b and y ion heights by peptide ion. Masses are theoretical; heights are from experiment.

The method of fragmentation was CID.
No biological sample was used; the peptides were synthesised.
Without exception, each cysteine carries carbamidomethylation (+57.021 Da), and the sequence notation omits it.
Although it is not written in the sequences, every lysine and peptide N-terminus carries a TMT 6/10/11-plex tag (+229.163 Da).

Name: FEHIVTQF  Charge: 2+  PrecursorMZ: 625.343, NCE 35
294.145 0.10 [y(2)]
377.239 0.02 [b(1)]
378.716 0.28 [b(4) 2+]
395.193 0.23 [y(3)]
428.250 0.48 [b(5) 2+]
478.774 0.28 [b(6) 2+]
494.261 0.09 [y(4)]
506.281 0.10 [b(2)]
542.803 0.84 [b(7) 2+]
607.345 0.10 [y(5)]
643.340 0.19 [b(3)]
744.404 0.01 [y(6)]
756.424 0.47 [b(4)]
855.493 1.00 [b(5)]
956.540 0.27 [b(6)]

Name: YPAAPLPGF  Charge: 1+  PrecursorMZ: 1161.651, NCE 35
393.234 0.20 [b(1)]
490.286 0.05 [b(2)]
530.297 0.12 [y(5)]
561.323 0.29 [b(3)]
601.334 0.05 [y(6)]
632.361 0.81 [b(4)]
729.413 0.10 [b(5)]
769.424 0.54 [y(8)]
842.497 1.00 [b(6)]
939.550 0.01 [b(7)]
996.572 0.12 [b(8)]

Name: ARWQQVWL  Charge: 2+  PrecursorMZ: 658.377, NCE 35
301.207 0.23 [b(1)]
318.181 0.09 [y(2)]
386.227 0.05 [b(4) 2+]
450.256 0.57 [b(5) 2+]
457.308 0.07 [b(2)]
499.790 1.00 [b(6) 2+]
508.277 0.02 [y(7) 2+]
545.308 0.06 [y(4)]
592.830 1.00 [b(7) 2+]
643.388 0.09 [b(3)]
771.446 0.07 [b(4)]
859.446 0.02 [y(6)]
899.505 0.15 [b(5)]
998.573 0.47 [b(6)]
1015.547 0.03 [y(7)]
1184.653 0.02 [b(7)]

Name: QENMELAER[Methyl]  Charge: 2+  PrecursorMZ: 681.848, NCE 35
251.653 0.02 [y(4) 2+]
318.177 0.03 [y(2)]
358.229 0.29 [b(1)]
389.214 0.03 [y(3)]
487.271 0.38 [b(2)]
502.298 0.46 [y(4)]
503.237 0.11 [y(8) 2+]
601.314 0.21 [b(3)]
631.341 0.08 [y(5)]
732.355 0.22 [b(4)]
762.381 0.12 [y(6)]
861.397 1.00 [b(5)]
876.424 0.40 [y(7)]
974.481 0.41 [b(6)]
1005.467 0.38 [y(8)]
1045.519 0.46 [b(7)]
1174.561 0.89 [b(8)]

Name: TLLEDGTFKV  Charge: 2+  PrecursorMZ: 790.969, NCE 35
331.218 0.17 [b(1)]
444.302 0.26 [b(2)]
475.344 0.13 [y(2)]
557.386 0.27 [b(3)]
622.413 0.12 [y(3)]
686.429 0.32 [b(4)]
723.460 0.10 [y(4)]
732.429 0.81 [b(9) 2+]
780.482 0.72 [y(5)]
801.456 1.00 [b(5)]
858.477 0.05 [b(6)]
895.509 0.33 [y(6)]
959.525 0.09 [b(7)]
1024.551 0.31 [y(7)]
1106.593 0.06 [b(8)]
1137.635 0.24 [y(8)]
1250.719 0.16 [y(9)]

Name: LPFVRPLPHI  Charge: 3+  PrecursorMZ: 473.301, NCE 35
269.161 0.02 [y(2)]
343.254 0.04 [b(1)]
366.214 0.05 [y(3)]
416.264 0.02 [y(7) 2+]
421.776 0.13 [b(5) 2+]
526.845 1.00 [b(7) 2+]
538.324 0.02 [y(9) 2+]
575.371 0.74 [b(8) 2+]
576.350 0.13 [y(5)]
587.375 0.03 [b(3)]
643.900 0.67 [b(9) 2+]

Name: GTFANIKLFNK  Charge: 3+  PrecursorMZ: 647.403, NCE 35
188.642 0.02 [y(1) 2+]
287.192 0.06 [b(1)]
375.739 0.01 [y(4) 2+]
376.276 0.26 [y(1)]
388.239 0.10 [b(2)]
490.319 0.37 [y(2)]
535.308 0.14 [b(3)]
554.368 0.24 [y(5) 2+]
595.869 1.00 [b(7) 2+]
606.345 0.15 [b(4)]
610.910 0.13 [y(6) 2+]
637.387 0.37 [y(3)]
652.411 0.36 [b(8) 2+]
667.932 0.13 [y(7) 2+]
703.450 0.26 [y(8) 2+]
720.388 0.34 [b(5)]
725.945 0.27 [b(9) 2+]
750.471 0.63 [y(4)]
776.984 0.19 [y(9) 2+]
782.966 0.68 [b(10) 2+]
827.508 0.22 [y(10) 2+]
833.472 0.22 [b(6)]
1107.729 0.10 [y(5)]
1190.730 0.02 [b(7)]
1220.813 0.02 [y(6)]
1303.814 0.02 [b(8)]
1334.856 0.02 [y(7)]
1450.882 0.01 [b(9)]

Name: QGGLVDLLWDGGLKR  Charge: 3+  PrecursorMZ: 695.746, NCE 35
358.229 0.09 [b(1)]
380.256 0.84 [y(5) 2+]
415.250 0.03 [b(2)]
437.769 0.04 [y(6) 2+]
472.272 0.07 [b(3)]
530.809 0.06 [y(7) 2+]
532.377 0.02 [y(2)]
585.356 0.16 [b(4)]
587.351 0.07 [y(8) 2+]
643.893 1.00 [y(9) 2+]
645.461 0.11 [y(3)]
684.424 0.09 [b(5)]
701.406 0.02 [y(10) 2+]
702.482 0.01 [y(4)]
750.940 0.05 [y(11) 2+]
759.504 0.17 [y(5)]
799.451 0.61 [b(6)]
807.482 0.02 [y(12) 2+]
835.993 0.05 [y(13) 2+]
864.504 0.34 [y(14) 2+]
874.531 0.08 [y(6)]
912.535 0.15 [b(7)]
956.059 0.25 [b(14) 2+]
1025.619 0.14 [b(8)]
1060.610 0.10 [y(7)]
1173.694 0.02 [y(8)]
1211.699 0.02 [b(9)]
1286.778 0.02 [y(9)]
1326.725 0.29 [b(10)]
1401.805 0.02 [y(10)]

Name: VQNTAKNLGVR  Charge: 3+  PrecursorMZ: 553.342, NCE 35
175.119 0.18 [y(1)]
274.187 0.04 [y(2)]
329.239 0.16 [b(1)]
331.209 0.06 [y(3)]
444.293 0.13 [y(4)]
457.297 0.23 [b(2)]
458.301 0.10 [y(6) 2+]
493.819 0.14 [y(7) 2+]
558.336 0.04 [y(5)]
571.340 0.14 [b(3)]
601.364 0.20 [y(9) 2+]
607.867 0.34 [b(7) 2+]
664.409 0.27 [b(8) 2+]
665.394 0.54 [y(10) 2+]
672.388 0.05 [b(4)]
692.919 0.77 [b(9) 2+]
742.453 1.00 [b(10) 2+]
743.425 0.54 [b(5)]
915.594 0.03 [y(6)]
1087.678 0.01 [y(8)]
1327.810 0.01 [b(8)]
1329.780 0.03 [y(10)]

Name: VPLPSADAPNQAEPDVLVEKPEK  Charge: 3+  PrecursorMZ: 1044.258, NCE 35
301.689 0.04 [y(3) 2+]
329.239 0.20 [b(1)]
376.276 0.08 [y(1)]
426.291 0.01 [b(2)]
480.318 0.20 [y(4) 2+]
505.318 0.03 [y(2)]
539.375 0.18 [b(3)]
544.839 0.03 [y(5) 2+]
594.374 0.08 [y(6) 2+]
602.371 0.41 [y(3)]
650.916 0.09 [y(7) 2+]
700.450 0.27 [y(8) 2+]
723.460 0.02 [b(5)]
794.497 0.04 [b(6)]
806.490 0.86 [y(10) 2+]
871.011 0.09 [y(11) 2+]
906.530 0.10 [y(12) 2+]
909.524 0.56 [b(7)]
959.629 0.22 [y(4)]
970.559 0.03 [y(13) 2+]
980.561 0.45 [b(8)]
1027.580 0.05 [y(14) 2+]
1076.107 0.49 [y(15) 2+]
1077.614 0.09 [b(9)]
1088.672 0.25 [y(5)]
1111.625 0.76 [y(16) 2+]
1169.139 0.09 [y(17) 2+]
1187.740 0.20 [y(6)]
1191.657 0.08 [b(10)]
1204.657 0.06 [y(18) 2+]
1248.173 0.03 [y(19) 2+]
1265.202 0.39 [b(20) 2+]
1296.700 0.37 [y(20) 2+]
1300.824 0.16 [y(7)]
1319.716 0.05 [b(11)]
1353.242 0.01 [y(21) 2+]
1378.250 0.09 [b(22) 2+]
1390.753 0.04 [b(12)]
1399.892 0.07 [y(8)]
1401.768 1.00 [y(22) 2+]
1514.919 0.02 [y(9)]
1519.795 0.27 [b(13)]
1611.972 0.35 [y(10)]
1731.875 0.08 [b(15)]
1741.015 0.04 [y(11)]
1812.052 0.02 [y(12)]

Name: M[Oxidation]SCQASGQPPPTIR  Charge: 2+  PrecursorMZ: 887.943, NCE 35
288.203 0.02 [y(2)]
377.206 0.04 [b(1)]
464.238 0.01 [b(2)]
486.303 0.04 [y(4)]
583.356 0.11 [y(5)]
624.268 0.02 [b(3)]
680.409 1.00 [y(6)]
752.327 0.05 [b(4)]
808.468 0.04 [y(7)]
823.364 0.07 [b(5)]
865.489 0.17 [y(8)]
910.396 0.04 [b(6)]
952.521 0.11 [y(9)]
967.417 0.03 [b(7)]
1023.558 0.08 [y(10)]
1095.476 0.65 [b(8)]
1151.617 0.05 [y(11)]
1192.529 0.04 [b(9)]
1311.647 0.06 [y(12)]
1398.679 0.14 [y(13)]
1487.682 0.01 [b(12)]
1600.766 0.05 [b(13)]

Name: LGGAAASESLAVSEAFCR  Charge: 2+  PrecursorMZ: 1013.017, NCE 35
335.150 0.02 [y(2)]
343.254 0.28 [b(1)]
400.276 0.14 [b(2)]
457.297 0.22 [b(3)]
482.218 0.04 [y(3)]
526.763 0.02 [y(9) 2+]
528.334 0.42 [b(4)]
553.255 0.38 [y(4)]
570.279 0.05 [y(10) 2+]
599.371 0.43 [b(5)]
634.801 0.01 [y(11) 2+]
670.409 0.44 [b(6)]
678.317 0.04 [y(12) 2+]
682.298 0.09 [y(5)]
713.835 1.00 [y(13) 2+]
749.354 0.05 [y(14) 2+]
757.441 0.18 [b(7)]
769.330 0.48 [y(6)]
784.872 0.06 [y(15) 2+]
813.383 0.31 [y(16) 2+]
841.894 0.04 [y(17) 2+]
868.398 0.36 [y(7)]
886.483 0.38 [b(8)]
939.435 0.37 [y(8)]
973.515 0.35 [b(9)]
1052.519 0.16 [y(9)]
1086.599 0.22 [b(10)]
1139.551 0.55 [y(10)]
1157.636 0.50 [b(11)]
1256.705 0.46 [b(12)]
1268.594 0.16 [y(11)]
1343.737 0.09 [b(13)]
1355.626 0.46 [y(12)]
1426.663 0.54 [y(13)]
1472.779 0.16 [b(14)]
1497.700 0.30 [y(14)]
1543.817 0.09 [b(15)]
1568.737 0.08 [y(15)]
1625.759 0.13 [y(16)]
1682.780 0.40 [y(17)]
1690.885 0.06 [b(16)]
1850.916 0.12 [b(17)]